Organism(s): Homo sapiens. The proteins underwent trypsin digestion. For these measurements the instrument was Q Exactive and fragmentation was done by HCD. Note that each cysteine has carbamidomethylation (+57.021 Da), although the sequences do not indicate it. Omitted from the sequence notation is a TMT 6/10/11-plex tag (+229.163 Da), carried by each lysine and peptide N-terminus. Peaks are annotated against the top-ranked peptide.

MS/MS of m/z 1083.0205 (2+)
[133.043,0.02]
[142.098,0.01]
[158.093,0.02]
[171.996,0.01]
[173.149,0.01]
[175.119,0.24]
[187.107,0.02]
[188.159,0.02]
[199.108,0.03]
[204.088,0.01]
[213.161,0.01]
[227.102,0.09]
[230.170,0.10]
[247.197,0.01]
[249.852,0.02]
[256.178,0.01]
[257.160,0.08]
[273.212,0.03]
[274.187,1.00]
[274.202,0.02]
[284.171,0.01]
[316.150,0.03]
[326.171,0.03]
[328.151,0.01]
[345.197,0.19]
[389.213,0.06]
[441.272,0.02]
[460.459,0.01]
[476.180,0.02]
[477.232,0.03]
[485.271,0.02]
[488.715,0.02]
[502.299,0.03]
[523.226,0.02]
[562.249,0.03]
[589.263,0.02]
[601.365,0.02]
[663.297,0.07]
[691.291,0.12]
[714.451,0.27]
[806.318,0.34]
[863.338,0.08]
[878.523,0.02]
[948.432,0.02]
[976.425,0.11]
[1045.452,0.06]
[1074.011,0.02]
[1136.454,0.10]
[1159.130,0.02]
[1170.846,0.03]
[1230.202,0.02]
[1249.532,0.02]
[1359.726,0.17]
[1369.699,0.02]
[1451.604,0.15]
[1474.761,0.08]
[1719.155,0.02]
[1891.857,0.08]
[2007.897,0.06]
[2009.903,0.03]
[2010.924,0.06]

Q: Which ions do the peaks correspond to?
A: y1+ at 175.119 | y2+ at 274.187 | y3+ at 389.213 | y4+ at 502.299 | y5+ at 601.365 | y6+ at 714.451 | y12+ at 1359.726 | y13+ at 1474.761 | b1+ at 345.197 | b3+ at 562.249 | b4+ at 691.291 | b5+ at 806.318 | b6+ at 863.338 | b7+ at 976.425 | b8+ at 1136.454 | b9+ at 1249.532 | b11+ at 1451.604 | b15+ at 1891.857 | y1-NH3+ at 158.093 | y2-H2O+ at 256.178 | y2-NH3+ at 257.160 | y4-NH3+ at 485.271 | a2+ at 477.232 | a4+ at 663.297 | a7+ at 948.432 | p-H2O++ at 1074.011 | int(LV) at 213.161 | int(ISD) at 316.150 | int(DLVL) at 441.272 | int(CISD) at 476.180 | immonium C(cam) at 133.043 | intact tag at 230.170

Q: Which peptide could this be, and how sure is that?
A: DCGEDGLCISDLVLDVR 0.99